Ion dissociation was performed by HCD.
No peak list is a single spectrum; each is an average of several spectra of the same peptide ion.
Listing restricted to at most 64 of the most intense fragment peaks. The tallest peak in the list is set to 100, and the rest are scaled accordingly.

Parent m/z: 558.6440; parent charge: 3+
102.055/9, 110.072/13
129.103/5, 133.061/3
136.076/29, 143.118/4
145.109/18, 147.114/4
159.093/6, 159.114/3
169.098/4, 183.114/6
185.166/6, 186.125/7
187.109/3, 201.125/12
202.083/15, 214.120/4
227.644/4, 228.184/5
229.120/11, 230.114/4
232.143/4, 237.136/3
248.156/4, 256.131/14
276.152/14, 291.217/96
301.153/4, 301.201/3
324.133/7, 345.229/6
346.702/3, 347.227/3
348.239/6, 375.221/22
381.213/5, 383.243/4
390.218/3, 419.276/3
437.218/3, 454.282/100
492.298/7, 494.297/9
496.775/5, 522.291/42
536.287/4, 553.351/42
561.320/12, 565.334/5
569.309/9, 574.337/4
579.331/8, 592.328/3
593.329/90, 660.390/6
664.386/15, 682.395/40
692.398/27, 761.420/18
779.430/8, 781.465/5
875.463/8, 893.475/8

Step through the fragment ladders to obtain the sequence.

Neutral precursor mass: 1672.910 Da, from m/z 558.6440 at charge 3+.

y ions, from the C-terminus, starting at water plus a proton (19.018):
y1 291.217: +272.199 = K(+144.10)
y2 454.282: +163.065 = Y
y3 553.351: +99.069 = V
y4 682.395: +129.044 = E
y5 781.465: +99.070 = V
Gap between the last y ion and the whole peptide (MH+): 892.45 = a gap of unknown composition

The b series goes from the N-terminus, and its starting value is a proton (1.007):
b1 276.152: +275.145 = M with the terminal +144.10
b2 375.221: +99.069 = V
b3 522.291: +147.070 = F
b4 593.329: +71.038 = A
b5 692.398: +99.069 = V
b6 779.430: +87.032 = S
b7 893.475: +114.045 = N

The peptide matched here is (+144.10)-MVFAVSNVEVYK(+144.10); its mass is calculated as 1672.910 Da.

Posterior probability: 99%
Fragment matches: y1 291.217; y2 454.282; y2^2+ 227.644; y3 553.351; y4 682.395; y5 781.465; b1 276.152; b2 375.221; b3 522.291; b4 593.329; b5 692.398; b6 779.430; b7 893.475; y4-H2O 664.386; b6-H2O 761.420; b7-H2O 875.463; a1 248.156; a2 347.227; a3 494.297; a4 565.334; internal-VS-CO 159.114; internal-VS-H2O 169.098; internal-NV-CO 186.125; internal-VS 187.109; internal-VE-CO 201.125; internal-SN 202.083; internal-NV 214.120; internal-VE 229.120; internal-VSN 301.153; imm(E) 102.055; imm(Y) 136.076; tag ion 145.109